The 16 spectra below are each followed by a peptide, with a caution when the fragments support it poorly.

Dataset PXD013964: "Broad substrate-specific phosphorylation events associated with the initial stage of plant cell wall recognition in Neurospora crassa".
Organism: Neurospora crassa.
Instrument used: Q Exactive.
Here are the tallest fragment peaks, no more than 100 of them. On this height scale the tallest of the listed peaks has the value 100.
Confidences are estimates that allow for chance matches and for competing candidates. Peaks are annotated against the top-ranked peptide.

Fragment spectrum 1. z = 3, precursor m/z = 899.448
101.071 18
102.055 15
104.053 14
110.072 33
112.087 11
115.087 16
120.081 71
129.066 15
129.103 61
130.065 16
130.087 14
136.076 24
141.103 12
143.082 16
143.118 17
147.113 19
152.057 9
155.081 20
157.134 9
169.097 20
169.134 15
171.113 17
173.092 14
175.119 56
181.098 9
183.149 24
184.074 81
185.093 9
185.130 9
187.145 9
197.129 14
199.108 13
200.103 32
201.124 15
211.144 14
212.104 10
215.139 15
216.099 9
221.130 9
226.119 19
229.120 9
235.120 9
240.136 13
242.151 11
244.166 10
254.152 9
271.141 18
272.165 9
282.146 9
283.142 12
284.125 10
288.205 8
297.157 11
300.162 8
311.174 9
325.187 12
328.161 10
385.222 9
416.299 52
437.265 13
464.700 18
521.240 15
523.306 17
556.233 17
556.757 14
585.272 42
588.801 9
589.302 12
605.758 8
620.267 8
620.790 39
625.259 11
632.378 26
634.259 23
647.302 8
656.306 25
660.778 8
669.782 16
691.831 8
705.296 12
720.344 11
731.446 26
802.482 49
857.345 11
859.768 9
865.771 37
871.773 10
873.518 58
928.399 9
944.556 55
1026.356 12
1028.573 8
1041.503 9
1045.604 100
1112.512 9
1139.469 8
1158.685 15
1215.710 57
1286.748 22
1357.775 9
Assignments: none made
Candidates, best first: no peptide assigned

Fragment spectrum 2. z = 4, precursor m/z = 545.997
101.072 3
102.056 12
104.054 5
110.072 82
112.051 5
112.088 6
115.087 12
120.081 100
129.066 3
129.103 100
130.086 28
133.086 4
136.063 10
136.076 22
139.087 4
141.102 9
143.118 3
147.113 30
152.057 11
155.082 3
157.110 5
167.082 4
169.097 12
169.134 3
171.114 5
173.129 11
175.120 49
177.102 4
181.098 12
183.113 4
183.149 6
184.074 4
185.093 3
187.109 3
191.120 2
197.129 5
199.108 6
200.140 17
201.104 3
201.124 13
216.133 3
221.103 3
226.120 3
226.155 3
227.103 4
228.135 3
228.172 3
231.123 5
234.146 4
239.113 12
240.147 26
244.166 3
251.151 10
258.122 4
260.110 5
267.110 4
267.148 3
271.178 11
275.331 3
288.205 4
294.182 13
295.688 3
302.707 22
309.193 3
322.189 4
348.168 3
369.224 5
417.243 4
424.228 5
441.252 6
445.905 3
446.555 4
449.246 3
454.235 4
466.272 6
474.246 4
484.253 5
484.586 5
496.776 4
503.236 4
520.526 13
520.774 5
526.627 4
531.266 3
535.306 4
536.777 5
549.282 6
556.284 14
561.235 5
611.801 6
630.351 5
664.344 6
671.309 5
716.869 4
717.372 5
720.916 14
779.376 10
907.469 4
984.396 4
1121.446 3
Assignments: imm E (102.06) | imm H (110.07) | imm F (120.08) | y1-18 (129.10) | y1-17 (130.09) | y1 (147.11) | a2 (200.14) | b2 (228.14) | y2 (294.18) | b3-17 (348.17) | y3-17 (424.23) | y3 (441.25) | b5-18 (549.28) | y4 (556.28) | y9-98^2 (561.24) | b6 (664.34) | y5 (671.31) | b7-18 (717.37) | y8-98 (984.40) | y9-98 (1121.45)
Candidates, best first:
#1 NLHTTPAVKHES(ph)DDDFFK, 0.80
#2 NLHTT(ph)PAVKHESDDDFFK, 0.15
Too few site-determining ions to place the modification firmly.

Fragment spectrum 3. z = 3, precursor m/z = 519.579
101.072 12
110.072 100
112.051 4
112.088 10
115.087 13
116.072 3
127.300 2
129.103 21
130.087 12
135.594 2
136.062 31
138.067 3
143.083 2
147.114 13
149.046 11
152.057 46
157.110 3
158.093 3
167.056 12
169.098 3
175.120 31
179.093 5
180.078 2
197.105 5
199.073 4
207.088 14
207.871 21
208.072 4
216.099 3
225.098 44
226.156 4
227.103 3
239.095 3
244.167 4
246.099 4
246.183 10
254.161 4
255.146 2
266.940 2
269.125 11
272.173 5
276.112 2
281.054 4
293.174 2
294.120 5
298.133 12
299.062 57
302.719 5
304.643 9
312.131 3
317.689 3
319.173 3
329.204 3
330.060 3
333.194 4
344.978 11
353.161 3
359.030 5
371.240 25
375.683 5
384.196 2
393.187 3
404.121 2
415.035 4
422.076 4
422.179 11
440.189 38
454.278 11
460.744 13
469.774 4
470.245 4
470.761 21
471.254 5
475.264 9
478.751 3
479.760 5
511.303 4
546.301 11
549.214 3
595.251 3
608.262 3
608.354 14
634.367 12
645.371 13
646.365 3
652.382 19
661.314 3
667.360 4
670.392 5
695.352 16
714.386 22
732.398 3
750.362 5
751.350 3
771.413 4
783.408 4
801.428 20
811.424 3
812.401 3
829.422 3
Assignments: imm Q (101.07) | imm H (110.07) | imm R-17 (112.09) | y1-18 (157.11) | y1-17 (158.09) | y1 (175.12) | a2 (197.11) | b2-18 (207.09) | b2 (225.10) | b5^2 (269.13) | b3-18 (294.12) | b6^2 (304.64) | b3 (312.13) | internal HSQ (353.16) | y3 (371.24) | y6^2 (375.68) | b4-18 (422.18) | b4 (440.19) | y4-98 (454.28) | y6-98 (652.38) | y6 (750.36)
Candidates, best first:
#1 SHSQPAAQPTT(ph)PVR, 0.90
#2 SHSQPAAQPT(ph)TPVR, 0.05
Too few site-determining ions to place the modification firmly.
Calculated monoisotopic mass: 1555.7144 Da
Explained intensity: 38%

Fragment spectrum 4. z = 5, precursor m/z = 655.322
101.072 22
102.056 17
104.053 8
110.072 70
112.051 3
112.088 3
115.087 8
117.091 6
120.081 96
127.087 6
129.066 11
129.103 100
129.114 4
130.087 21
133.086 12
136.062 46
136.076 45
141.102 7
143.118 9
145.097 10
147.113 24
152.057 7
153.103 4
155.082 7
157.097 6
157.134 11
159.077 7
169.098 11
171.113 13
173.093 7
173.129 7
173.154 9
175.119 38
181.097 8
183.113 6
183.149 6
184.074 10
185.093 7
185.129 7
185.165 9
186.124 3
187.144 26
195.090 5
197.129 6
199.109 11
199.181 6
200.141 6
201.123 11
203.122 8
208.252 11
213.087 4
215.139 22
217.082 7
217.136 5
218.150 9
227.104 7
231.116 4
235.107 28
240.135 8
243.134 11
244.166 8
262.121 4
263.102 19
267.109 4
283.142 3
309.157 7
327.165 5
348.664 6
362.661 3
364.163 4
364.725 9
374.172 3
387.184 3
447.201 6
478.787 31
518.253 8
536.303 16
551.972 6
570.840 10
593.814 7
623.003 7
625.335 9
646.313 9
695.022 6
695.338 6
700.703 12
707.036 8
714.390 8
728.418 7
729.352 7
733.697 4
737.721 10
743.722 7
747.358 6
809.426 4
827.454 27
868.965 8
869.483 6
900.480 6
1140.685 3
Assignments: none made
Candidates, best first: no reliable match

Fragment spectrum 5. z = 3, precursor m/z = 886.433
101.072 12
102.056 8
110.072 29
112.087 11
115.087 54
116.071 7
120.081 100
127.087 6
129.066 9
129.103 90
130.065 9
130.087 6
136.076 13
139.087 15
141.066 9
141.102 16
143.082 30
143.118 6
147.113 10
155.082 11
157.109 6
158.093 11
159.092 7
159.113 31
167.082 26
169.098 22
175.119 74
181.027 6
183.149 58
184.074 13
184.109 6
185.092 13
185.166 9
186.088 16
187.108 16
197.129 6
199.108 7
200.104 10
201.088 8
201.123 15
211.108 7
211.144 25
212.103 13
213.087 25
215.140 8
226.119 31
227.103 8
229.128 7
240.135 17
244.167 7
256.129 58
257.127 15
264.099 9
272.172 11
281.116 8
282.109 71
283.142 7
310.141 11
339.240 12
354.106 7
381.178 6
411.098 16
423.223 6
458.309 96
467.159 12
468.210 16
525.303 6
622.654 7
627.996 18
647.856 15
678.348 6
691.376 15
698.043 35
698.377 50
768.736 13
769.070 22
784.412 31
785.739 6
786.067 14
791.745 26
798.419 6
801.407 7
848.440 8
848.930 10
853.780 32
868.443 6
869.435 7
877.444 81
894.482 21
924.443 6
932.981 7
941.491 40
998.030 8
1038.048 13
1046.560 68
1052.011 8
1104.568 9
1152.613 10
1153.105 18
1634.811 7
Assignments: imm E (102.06) | imm H (110.07) | imm R-17 (112.09) | imm F (120.08) | y1-18 (157.11) | y1-17 (158.09) | imm W (159.09) | a2 (159.11) | internal SP-18 (167.08) | b2-18 (169.10) | y1 (175.12) | internal PI-28 (183.15) | internal SP (185.09) | b2 (187.11) | internal PI (211.14) | internal PD (213.09) | b3-98 (256.13) | internal PDP (310.14) | internal PIK (339.24) | b3 (354.11) | internal PDPI (423.22) | y4 (458.31) | b5-98 (468.21) | internal PIKGE (525.30) | y11^2 (647.86) | b7-98 (678.35) | y12^2 (691.38) | y20^3 (768.74) | y20^3 iso1 (769.07) | y13^2 (784.41) | y14^2 (848.93) | parent-98^3 (853.78) | y15-18^2 (868.44) | y15^2 (877.44) | y8 (894.48) | y16-17^2 (932.98) | y16^2 (941.49) | y17^2 (998.03) | y18-17^2 (1038.05) | y18^2 (1046.56)
Candidates, best first:
#1 SVS(ph)PDPIKGEWSPFRPHSDGLLR, 0.90
#2 S(ph)VSPDPIKGEWSPFRPHSDGLLR, 0.05
Too few site-determining ions to place the modification firmly.
Calculated monoisotopic mass: 2656.2799 Da
Explained intensity: 54%

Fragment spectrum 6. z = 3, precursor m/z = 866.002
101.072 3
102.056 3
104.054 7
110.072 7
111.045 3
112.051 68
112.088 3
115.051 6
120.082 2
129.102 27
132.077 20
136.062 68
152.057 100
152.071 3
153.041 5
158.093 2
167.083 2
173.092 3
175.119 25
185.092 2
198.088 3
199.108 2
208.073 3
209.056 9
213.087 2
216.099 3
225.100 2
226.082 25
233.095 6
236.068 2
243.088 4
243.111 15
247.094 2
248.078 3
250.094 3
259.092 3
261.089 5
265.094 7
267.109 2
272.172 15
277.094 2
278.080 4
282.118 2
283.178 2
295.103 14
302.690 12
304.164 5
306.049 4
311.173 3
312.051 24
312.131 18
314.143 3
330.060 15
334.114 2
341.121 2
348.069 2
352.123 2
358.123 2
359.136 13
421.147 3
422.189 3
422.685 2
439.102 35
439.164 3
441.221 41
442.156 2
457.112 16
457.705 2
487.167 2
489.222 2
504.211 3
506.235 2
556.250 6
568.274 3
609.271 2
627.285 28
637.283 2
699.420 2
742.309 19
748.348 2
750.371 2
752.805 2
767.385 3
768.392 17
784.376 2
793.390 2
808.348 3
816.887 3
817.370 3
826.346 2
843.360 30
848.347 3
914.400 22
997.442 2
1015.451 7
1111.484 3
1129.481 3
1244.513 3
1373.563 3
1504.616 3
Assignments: none made
Candidates, best first: unknown

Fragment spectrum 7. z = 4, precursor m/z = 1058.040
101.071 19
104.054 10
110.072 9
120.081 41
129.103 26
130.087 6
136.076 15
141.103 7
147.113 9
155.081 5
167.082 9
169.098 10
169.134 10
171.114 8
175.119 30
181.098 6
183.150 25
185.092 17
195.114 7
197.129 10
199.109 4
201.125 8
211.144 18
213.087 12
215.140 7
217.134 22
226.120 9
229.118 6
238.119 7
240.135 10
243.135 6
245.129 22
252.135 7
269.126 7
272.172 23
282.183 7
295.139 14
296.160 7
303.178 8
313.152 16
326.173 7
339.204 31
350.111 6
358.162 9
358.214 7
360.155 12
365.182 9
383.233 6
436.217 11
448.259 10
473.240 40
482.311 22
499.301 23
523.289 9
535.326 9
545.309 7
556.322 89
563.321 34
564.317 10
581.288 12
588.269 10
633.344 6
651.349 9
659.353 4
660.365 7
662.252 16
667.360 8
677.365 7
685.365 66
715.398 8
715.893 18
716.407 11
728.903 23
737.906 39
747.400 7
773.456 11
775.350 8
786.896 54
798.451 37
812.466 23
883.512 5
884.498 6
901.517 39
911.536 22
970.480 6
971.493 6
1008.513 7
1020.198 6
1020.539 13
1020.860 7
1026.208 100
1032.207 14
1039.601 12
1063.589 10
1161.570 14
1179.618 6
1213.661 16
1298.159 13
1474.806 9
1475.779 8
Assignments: none made
Candidates, best first: unidentified

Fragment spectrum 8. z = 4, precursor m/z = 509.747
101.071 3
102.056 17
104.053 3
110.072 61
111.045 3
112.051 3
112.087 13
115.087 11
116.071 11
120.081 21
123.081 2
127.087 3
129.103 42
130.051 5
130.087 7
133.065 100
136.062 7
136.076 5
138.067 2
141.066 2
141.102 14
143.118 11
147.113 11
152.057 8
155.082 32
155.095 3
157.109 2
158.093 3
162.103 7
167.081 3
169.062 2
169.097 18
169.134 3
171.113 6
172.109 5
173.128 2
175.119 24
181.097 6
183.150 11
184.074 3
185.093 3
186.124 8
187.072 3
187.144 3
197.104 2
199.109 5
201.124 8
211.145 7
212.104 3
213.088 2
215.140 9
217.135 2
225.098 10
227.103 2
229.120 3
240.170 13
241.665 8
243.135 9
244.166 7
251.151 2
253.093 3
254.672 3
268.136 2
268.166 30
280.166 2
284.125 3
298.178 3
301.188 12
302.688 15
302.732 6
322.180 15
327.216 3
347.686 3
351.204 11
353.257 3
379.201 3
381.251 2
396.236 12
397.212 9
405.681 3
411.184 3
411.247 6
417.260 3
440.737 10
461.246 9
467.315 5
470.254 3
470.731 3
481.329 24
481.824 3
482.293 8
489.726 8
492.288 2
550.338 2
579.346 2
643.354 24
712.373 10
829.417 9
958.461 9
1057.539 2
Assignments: none made
Candidates, best first: not identified

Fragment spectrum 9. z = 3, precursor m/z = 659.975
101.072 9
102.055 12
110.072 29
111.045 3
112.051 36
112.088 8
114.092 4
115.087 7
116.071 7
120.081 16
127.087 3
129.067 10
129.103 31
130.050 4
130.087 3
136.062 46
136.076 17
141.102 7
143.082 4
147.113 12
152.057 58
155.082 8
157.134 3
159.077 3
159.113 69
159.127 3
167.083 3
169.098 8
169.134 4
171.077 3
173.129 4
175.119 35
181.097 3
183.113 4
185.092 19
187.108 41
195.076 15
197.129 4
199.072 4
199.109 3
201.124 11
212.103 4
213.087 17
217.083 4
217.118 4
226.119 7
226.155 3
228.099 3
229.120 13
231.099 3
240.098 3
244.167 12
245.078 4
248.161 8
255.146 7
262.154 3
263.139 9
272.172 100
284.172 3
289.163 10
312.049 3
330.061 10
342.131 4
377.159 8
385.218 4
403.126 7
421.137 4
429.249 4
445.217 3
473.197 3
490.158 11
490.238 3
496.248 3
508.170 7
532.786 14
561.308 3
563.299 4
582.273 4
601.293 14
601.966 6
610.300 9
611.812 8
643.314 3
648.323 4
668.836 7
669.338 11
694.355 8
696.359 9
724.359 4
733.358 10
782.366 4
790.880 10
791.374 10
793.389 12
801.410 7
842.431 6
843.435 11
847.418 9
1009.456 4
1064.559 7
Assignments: none made
Candidates, best first: no reliable match

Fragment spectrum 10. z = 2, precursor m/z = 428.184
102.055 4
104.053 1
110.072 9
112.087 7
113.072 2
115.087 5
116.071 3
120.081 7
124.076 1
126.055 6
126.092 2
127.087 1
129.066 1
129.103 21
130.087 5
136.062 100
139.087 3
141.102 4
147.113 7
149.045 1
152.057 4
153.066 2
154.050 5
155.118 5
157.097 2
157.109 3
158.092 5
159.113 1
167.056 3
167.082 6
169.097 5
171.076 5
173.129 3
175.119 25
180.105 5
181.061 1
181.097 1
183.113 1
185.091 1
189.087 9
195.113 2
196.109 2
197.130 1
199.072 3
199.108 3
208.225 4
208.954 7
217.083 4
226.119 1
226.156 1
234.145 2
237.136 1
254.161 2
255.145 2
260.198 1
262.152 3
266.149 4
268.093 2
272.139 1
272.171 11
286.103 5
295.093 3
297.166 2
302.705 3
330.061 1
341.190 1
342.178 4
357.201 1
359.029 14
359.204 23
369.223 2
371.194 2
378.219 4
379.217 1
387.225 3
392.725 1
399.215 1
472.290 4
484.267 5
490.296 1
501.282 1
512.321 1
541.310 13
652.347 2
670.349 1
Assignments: a1 (102.06) | imm R-17 (112.09) | y1-18 (157.11) | y1-17 (158.09) | y1 (175.12) | a2 (189.09) | b2-18 (199.07) | b2 (217.08) | y2-18 (254.16) | y2-17 (255.15) | y2 (272.17) | b3-98 (286.10) | y3-18 (341.19) | y3-17 (342.18) | y3 (359.20) | y4 (472.29) | y5-98 (541.31)
Candidates, best first:
#1 ESS(ph)ISPR, 0.95
Calculated monoisotopic mass: 854.3535 Da
Explained intensity: 29%

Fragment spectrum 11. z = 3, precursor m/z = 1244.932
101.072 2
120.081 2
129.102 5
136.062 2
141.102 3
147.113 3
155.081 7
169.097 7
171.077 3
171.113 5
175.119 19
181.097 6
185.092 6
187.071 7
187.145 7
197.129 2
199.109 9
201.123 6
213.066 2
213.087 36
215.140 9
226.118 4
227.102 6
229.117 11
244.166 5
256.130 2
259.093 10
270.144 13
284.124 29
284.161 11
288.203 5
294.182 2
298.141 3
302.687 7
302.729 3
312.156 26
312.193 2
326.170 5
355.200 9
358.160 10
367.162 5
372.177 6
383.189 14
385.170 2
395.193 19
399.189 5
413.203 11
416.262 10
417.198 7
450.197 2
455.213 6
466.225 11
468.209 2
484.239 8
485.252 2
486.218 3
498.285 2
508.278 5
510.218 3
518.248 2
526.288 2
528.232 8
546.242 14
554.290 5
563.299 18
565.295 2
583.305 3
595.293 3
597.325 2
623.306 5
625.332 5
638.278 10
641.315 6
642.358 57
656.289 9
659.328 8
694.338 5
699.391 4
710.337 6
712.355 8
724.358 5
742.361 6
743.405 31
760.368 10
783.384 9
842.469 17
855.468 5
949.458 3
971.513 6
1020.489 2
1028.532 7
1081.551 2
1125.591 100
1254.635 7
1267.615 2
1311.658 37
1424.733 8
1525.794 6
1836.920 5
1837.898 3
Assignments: none made
Candidates, best first: none found

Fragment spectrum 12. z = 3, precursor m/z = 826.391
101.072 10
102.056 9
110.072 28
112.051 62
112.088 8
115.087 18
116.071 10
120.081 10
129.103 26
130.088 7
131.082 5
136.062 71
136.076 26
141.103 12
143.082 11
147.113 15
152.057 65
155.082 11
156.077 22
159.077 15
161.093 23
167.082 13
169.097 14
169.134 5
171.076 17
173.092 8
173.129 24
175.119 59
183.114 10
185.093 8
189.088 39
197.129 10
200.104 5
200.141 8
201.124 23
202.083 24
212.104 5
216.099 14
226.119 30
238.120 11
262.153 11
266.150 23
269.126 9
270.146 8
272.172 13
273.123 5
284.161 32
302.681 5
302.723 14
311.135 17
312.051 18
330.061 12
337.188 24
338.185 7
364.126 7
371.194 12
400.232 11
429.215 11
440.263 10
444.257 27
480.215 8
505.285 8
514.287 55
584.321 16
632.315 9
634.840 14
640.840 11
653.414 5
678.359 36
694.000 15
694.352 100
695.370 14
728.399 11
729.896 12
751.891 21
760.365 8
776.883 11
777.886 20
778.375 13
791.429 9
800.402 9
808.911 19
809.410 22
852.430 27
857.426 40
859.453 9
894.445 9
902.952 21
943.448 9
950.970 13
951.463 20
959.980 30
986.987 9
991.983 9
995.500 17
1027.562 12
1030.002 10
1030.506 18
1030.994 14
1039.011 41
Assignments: none made
Candidates, best first: no reliable match

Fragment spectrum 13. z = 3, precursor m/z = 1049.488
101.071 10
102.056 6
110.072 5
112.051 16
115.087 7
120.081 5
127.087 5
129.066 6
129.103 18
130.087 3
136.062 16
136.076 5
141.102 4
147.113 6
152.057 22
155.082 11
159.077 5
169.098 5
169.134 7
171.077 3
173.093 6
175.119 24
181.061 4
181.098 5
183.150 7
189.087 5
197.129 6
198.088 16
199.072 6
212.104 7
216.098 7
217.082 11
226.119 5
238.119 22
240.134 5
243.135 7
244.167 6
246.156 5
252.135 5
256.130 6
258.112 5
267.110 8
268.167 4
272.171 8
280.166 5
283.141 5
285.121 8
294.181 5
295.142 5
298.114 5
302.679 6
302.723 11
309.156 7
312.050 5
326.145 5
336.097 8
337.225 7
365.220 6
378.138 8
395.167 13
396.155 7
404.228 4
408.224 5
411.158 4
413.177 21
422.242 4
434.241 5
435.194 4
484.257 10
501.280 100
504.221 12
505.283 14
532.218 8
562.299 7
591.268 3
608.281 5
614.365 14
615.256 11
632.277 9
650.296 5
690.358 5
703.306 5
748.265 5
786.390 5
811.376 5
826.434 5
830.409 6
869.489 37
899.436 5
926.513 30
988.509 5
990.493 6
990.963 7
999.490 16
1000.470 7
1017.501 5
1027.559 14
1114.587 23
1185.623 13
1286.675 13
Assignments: none made
Candidates, best first: no confident match

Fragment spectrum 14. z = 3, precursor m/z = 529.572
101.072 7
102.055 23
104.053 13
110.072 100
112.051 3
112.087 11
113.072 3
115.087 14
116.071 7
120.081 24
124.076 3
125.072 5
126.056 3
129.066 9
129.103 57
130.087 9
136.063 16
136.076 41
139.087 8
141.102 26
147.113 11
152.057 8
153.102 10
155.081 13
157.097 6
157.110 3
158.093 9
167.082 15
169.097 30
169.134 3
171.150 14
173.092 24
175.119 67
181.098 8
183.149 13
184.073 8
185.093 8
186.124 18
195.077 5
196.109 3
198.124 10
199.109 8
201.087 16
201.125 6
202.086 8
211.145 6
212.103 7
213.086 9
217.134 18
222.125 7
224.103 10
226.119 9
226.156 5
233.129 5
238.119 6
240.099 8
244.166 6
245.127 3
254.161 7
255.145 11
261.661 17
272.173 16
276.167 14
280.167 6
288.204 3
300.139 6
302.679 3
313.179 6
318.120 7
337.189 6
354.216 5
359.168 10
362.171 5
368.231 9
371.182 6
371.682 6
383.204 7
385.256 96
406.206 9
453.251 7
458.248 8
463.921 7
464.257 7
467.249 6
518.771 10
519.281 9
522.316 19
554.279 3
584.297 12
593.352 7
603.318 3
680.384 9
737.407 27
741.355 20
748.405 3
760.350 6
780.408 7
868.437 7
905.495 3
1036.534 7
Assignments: imm M (104.05) | imm H (110.07) | imm R-17 (112.09) | y1-18 (157.11) | y1-17 (158.09) | b2-17 (169.10) | y1 (175.12) | b2 (186.12) | b3-98 (255.15) | y4^2 (261.66) | y2 (288.20) | b4-98 (354.22) | y3-17 (368.23) | y3 (385.26) | y9-98^2 (453.25) | y10-98^2 (518.77) | y10-98^2 iso1 (519.28) | y4 (522.32) | y5 (593.35) | y6 (680.38) | y7 (737.41) | y9-98 (905.50) | y10-98 (1036.53)
Candidates, best first:
#1 KGS(ph)VMS(ph)VGSAHPLR at M+1, 0.99
Calculated monoisotopic mass: 1584.6885 Da
Explained intensity: 39%

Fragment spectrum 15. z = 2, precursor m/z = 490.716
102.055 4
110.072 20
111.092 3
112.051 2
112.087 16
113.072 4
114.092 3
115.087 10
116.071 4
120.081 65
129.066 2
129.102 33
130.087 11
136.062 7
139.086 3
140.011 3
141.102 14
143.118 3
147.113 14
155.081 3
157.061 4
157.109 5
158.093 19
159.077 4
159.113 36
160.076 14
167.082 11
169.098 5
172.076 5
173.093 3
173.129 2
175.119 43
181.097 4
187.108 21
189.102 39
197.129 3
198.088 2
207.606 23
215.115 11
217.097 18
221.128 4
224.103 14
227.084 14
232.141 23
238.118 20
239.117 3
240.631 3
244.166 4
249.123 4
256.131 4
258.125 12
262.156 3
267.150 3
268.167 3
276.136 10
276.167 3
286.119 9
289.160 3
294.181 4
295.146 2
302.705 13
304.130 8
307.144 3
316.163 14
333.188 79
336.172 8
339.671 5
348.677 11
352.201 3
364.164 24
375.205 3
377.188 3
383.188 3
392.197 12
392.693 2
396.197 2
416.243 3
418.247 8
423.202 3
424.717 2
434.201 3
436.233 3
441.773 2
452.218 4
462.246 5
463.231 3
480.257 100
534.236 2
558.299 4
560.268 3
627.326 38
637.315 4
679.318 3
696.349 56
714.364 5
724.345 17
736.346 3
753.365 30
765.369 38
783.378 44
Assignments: imm R-17 (112.09) | imm F (120.08) | y1-18 (157.11) | y1-17 (158.09) | internal TG (159.08) | a2 (159.11) | b2-18 (169.10) | y1 (175.12) | b2 (187.11) | y2-17 (215.12) | internal FT-28 (221.13) | y2 (232.14) | y4^2 (240.63) | internal FT (249.12) | b3-98 (256.13) | internal FF-28 (267.15) | internal FF (295.15) | y3-17 (316.16) | y3 (333.19) | y6-98^2 (348.68) | y7-98^2 (392.20) | y7-98^2 iso1 (392.69) | internal FFT (396.20) | y4-18 (462.25) | y4-17 (463.23) | y4 (480.26) | y5 (627.33) | y6-98 (696.35) | y7-98 (783.38)
Candidates, best first:
#1 VSS(ph)FFTGR, 0.95
#2 VS(ph)SFFTGR, 0.05
Too few site-determining ions to place the modification firmly.
Calculated monoisotopic mass: 979.4164 Da
Explained intensity: 52%

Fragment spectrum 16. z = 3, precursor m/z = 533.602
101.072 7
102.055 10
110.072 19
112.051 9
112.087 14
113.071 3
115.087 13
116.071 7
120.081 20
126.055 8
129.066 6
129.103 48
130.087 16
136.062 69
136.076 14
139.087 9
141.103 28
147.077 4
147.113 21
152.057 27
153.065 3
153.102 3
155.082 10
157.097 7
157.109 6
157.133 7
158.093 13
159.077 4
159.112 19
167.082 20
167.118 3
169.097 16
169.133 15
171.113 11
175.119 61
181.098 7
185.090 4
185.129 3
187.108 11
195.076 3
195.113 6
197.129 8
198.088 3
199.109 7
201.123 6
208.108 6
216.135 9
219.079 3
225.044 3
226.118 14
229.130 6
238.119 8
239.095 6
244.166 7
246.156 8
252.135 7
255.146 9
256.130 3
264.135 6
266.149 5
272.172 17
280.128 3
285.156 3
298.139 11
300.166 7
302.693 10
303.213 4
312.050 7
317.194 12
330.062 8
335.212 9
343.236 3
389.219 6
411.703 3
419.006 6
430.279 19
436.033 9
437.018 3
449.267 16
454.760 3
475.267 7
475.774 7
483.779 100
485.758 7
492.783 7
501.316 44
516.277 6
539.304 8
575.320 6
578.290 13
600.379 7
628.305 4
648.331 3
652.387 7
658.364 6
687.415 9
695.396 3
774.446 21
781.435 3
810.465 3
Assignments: imm Q (101.07) | imm R-17 (112.09) | y1-18 (157.11) | y1-17 (158.09) | y1 (175.12) | b2-17 (199.11) | b2 (216.14) | y2-17 (229.13) | y2 (246.16) | b3-18 (285.16) | y3-17 (300.17) | y3 (317.19) | y4 (430.28) | y5 (501.32) | y6 (600.38) | b6-98 (628.31) | y7 (687.42) | y8 (774.45)
Candidates, best first:
#1 SKSQQS(ph)VSSVAIAAR, 0.65
#2 SKS(ph)QQSVSSVAIAAR, 0.30
Too few site-determining ions to place the modification firmly.